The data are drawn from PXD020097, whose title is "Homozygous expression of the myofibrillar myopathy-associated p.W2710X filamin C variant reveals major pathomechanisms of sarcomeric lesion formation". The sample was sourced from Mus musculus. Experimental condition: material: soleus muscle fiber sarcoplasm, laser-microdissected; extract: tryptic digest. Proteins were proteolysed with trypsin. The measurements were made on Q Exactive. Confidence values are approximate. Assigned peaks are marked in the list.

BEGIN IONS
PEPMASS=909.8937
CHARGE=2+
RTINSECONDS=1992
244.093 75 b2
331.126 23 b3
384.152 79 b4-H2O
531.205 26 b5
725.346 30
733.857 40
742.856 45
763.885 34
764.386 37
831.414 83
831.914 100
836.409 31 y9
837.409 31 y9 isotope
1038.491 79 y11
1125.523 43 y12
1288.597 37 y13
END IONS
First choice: (+57.02)-ADSAEYSAMTTGGQSSAK
Est. probability: 35%
Also possible: another sequence or form, probability 65%
Precursor neutral mass: 1817.773 Da